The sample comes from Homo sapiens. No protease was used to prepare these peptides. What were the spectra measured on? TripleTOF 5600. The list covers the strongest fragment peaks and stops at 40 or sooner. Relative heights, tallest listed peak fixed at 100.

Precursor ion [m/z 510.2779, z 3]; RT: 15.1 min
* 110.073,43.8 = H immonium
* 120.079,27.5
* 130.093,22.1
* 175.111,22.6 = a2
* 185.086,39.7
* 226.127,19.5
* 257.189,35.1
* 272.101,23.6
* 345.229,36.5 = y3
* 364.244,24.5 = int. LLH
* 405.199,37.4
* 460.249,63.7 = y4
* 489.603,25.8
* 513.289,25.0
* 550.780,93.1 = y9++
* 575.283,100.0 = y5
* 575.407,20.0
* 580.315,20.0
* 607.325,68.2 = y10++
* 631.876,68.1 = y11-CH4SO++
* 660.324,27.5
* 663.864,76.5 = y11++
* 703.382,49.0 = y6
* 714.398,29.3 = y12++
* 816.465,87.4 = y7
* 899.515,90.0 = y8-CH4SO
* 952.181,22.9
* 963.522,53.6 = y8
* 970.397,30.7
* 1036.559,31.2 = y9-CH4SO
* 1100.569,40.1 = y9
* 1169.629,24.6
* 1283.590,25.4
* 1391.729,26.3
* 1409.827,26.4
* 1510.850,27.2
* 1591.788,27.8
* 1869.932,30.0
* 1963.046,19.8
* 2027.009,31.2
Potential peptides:
1. TTLLHM(+15.99)LKDDRLG - confident, 99%
Modified residues: oxidation on M6 | Monoisotopic mass: 1527.8079 Da | Error: +2.6 ppm | Intensity explained: 61% | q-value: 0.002 | Residues whose order the peaks leave open: R11-G13